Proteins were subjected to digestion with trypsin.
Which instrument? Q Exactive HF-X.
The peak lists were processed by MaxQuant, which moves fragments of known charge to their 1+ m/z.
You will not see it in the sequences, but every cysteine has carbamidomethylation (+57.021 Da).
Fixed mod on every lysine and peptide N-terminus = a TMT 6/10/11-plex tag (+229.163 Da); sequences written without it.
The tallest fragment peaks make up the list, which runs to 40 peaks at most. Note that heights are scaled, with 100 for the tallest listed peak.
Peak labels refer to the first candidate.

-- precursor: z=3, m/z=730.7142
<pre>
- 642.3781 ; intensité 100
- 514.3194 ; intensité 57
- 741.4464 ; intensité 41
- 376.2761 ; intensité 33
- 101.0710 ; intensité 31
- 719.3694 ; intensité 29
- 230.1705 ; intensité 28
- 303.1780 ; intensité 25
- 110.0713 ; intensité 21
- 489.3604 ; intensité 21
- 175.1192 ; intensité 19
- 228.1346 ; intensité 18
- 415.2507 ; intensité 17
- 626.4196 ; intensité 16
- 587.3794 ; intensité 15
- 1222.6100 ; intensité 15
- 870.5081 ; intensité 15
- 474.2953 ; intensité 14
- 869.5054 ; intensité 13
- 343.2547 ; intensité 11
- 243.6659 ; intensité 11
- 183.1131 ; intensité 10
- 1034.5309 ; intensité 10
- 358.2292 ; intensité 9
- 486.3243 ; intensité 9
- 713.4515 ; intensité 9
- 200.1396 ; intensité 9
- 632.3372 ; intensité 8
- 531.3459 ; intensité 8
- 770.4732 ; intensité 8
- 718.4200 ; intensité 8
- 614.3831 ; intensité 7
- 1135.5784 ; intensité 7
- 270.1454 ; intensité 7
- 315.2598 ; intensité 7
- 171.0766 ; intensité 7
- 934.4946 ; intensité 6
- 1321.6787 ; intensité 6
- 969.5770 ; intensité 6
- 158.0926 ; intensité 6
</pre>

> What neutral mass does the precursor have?
Subtract 1.00728 from the m/z and multiply the result by 3: 2189.121 Da.

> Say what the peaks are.
376.2761 (y_1 +K), 489.3604 (y_2 +I), 626.4196 (y_3 +H), 713.4515 (y_4 +S), 770.4732 (y_5 +G), 343.2547 (b_1 +I), 474.2953 (b_2 +M), 587.3794 (b_3 +I), 718.4200 (b_4 +M), 934.4946 (b_6 +TD), 315.2598 (a_1), 101.0710 (Q immonium), 110.0713 (H immonium), 230.1705 (cleaved tag)

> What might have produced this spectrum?
IMIMTDQDQDGSHIK (almost certain, 99%)